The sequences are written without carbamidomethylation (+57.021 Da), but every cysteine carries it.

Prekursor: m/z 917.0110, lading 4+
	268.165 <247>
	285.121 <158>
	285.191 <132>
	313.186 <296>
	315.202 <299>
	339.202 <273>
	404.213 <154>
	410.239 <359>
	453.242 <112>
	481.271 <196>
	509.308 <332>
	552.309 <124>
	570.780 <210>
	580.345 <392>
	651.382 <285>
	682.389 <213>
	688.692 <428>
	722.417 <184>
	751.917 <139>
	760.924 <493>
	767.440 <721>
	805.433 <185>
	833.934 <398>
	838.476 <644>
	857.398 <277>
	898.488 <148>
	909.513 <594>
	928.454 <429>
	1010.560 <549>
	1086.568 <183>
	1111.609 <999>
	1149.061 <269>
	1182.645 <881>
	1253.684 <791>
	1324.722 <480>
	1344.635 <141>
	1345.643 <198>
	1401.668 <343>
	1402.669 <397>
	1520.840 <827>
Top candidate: FPLAEKVKAFLADPSAFVAAAPVAAATTAAPAAAAAPAK
Probability correct: 90%
Mods: none | Elemental formula: C171H270N42O47 | Calculated mass: 3664.0029 Da | Precursor mass error: +3.3 ppm | Bonds covered: 10 of 38 | Species: Homo sapiens | Order taken from the database: F1-A21, P22-V23, P31-A36, P37-K39
Peak annotations:
268.165 → internal APV
313.186 → internal VAAA
315.202 → y3
339.202 → internal AAPV
410.239 → internal PVAAA
453.242 → internal PAAAAA
751.917 → y18-H2O²⁺
760.924 → y18²⁺
767.440 → y9
838.476 → y10
909.513 → y11
1010.560 → y12
1111.609 → y13
1182.645 → y14
1253.684 → y15
1324.722 → y16
1520.840 → y18

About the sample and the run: The biological material was derived from Homo sapiens. Experimental condition: material: lung tissue; clinical group: lung adenocarcinoma tumor; method: nanoLC-MS/MS, Q Exactive Plus, data-dependent, label-free. Fragmented using HCD.